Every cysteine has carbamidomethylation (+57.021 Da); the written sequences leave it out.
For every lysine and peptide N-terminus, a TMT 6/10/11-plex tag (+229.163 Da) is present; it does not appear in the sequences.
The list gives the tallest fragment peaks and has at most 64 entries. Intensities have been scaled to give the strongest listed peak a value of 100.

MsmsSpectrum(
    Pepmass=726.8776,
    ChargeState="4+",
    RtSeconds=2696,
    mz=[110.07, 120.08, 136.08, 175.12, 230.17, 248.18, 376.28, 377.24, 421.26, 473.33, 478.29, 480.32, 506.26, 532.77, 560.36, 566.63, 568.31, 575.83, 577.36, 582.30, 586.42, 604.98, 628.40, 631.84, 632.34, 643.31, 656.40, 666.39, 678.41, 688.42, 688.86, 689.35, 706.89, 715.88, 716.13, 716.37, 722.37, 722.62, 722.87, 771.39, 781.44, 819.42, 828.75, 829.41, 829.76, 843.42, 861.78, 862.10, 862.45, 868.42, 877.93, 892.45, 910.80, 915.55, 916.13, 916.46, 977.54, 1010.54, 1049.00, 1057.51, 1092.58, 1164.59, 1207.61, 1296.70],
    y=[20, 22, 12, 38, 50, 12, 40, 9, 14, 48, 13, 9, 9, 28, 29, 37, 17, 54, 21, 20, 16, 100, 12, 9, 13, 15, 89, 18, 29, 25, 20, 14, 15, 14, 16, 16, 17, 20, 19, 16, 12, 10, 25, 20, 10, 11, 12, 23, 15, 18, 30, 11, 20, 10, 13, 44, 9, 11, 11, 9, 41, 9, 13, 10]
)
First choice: FTVTIGEDDREFDKENEVFR - very strong
Chemical formula: C123[13C]8H200N30[15N]2O42
Calculated monoisotopic mass: 2903.4707 Da
Cleavages seen: 14 of 19
Source protein: Zinc finger CCCH domain-containing protein 18 (Zc3h18, Q6TQE1)
Position in protein: 325-344
Taxon: Rattus norvegicus
Order taken from the database: G6-E7, F12-D13, K14-E17
Fragment annotation: y12^3+ 604.98; y7^2+ 575.83; intact tag 230.17; b8 1092.58; y1 175.12; y11^3+ 566.63; b13^2+ 877.93; b4 678.41; b17^3+ 828.75; b18^3+ M+1 862.10; Imm-F 120.08; b3 577.36; b19^3+ 910.80; precursor-17^4+ 722.62; precursor-17^4+ M+1 722.87; precursor-18^4+ 722.37; y10^2+ 771.39; y9^2+ 706.89; y13^3+ 643.31; y3 421.26; b2 478.29; b9 1207.61; b18^3+ 861.78; y19^3+ 843.42; y15-17^2+ 1049.00; y17^2+ 1164.59; y15^2+ 1057.51; b7 977.54; b1 377.24

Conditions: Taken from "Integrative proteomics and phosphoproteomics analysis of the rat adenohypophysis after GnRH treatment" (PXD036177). The sample was sourced from Rattus norvegicus. Sample details: material: adenohypophysis; multiplexed conditions: negative control and GnRH (gonadorelin) treated. The digest was prepared with trypsin. MS/MS on Q Exactive HF, fragmentation by HCD.